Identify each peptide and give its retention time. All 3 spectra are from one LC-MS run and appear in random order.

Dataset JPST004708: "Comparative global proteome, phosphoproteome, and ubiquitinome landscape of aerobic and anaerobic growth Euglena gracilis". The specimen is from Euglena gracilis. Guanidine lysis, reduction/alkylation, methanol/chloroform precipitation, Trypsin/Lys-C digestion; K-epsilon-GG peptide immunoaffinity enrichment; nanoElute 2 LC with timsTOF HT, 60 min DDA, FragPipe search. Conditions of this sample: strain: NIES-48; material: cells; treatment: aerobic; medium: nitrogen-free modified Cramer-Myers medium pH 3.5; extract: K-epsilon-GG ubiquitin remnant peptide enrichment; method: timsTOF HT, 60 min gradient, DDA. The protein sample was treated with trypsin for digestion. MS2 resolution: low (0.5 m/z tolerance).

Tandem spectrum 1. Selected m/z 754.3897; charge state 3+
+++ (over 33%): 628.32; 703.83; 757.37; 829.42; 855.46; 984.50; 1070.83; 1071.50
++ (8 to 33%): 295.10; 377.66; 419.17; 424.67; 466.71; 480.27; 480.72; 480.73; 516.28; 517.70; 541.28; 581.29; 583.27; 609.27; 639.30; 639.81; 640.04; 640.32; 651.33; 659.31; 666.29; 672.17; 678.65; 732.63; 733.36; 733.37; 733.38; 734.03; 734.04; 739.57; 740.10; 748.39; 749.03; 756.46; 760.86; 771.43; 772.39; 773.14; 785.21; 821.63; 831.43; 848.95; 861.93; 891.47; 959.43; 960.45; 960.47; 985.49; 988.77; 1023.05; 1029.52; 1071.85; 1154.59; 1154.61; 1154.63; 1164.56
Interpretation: NGRLAM(+15.99)IGMFGLEVQSHVTGK 98%
Marked peaks: y5 (541.28) | y6 (628.32) | y7 (756.46) | y8 (855.46) | y9 (984.50) | y11 (1154.61) | y12++ (651.33) | b6 (659.31) | b7 (772.39) | b8 (829.42) | b9 (960.47) | b9++ (480.72) | b11 (1164.56) | b12++ (639.30) | b13++ (703.83) | b19++ (1029.52) | precursor-H2O+++ (748.39) | y9 iso1 (985.49)
tR = 40.8 min

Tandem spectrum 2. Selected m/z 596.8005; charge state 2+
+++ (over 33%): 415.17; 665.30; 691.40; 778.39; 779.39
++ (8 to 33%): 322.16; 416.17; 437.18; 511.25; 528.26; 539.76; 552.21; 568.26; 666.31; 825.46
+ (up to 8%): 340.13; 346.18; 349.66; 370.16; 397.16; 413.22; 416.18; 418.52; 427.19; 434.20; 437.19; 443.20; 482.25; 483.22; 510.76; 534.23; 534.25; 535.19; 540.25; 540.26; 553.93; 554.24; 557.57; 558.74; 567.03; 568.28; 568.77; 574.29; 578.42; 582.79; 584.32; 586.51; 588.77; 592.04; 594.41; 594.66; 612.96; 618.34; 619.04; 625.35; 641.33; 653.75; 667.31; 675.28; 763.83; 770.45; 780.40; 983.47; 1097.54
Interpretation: DGK(+114.04)ILDDFR 99%
Marked peaks: y2 (322.16) | y3 (437.18) | y4 (552.21) | y5 (665.30) | y6 (778.39) | y7++ (510.76) | y8++ (539.76) | b3 (415.17) | b4 (528.26) | b5 (641.33) | y4-H2O (534.23) | b3-H2O (397.16) | b4-NH3 (511.25) | b3 iso1 (416.17) | y5 iso1 (666.31) | y6 iso1 (779.39)
tR = 25.9 min

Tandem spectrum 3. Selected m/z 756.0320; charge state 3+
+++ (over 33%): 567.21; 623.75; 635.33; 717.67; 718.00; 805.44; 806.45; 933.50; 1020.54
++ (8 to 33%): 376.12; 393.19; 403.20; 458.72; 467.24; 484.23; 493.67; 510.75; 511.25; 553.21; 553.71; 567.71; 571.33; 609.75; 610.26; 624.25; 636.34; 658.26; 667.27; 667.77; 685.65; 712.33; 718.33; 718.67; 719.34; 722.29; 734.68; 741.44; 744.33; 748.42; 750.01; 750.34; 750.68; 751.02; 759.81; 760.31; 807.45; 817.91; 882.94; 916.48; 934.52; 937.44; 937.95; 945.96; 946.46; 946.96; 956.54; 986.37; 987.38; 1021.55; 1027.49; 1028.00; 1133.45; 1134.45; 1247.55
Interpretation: DPYQEHTDFLSQGLK(+114.04)M(+15.99)VK 99%
Marked peaks: y3 (393.19) | y4 (635.33) | y5 (748.42) | y6 (805.44) | y6++ (403.20) | y7 (933.50) | y7++ (467.24) | y8 (1020.54) | y8++ (510.75) | y13++ (817.91) | y15++ (945.96) | y16++ (1027.49) | y16+++ (685.65) | y17+++ (718.00) | b3 (376.12) | b8 (986.37) | b9 (1133.45) | b10++ (623.75) | b11++ (667.77) | b13++ (759.81) | y7-NH3 (916.48) | b11-H2O++ (658.26) | b12-H2O++ (722.29) | b9++ or y9++ (567.21) | precursor-H2O+++ (750.34) | y4 iso1 (636.34) | y6 iso1 (806.45) | y7 iso1 (934.52) | b8 iso1 (987.38) | y8 iso1 (1021.55) | b9 iso1 (1134.45)
tR = 33.6 min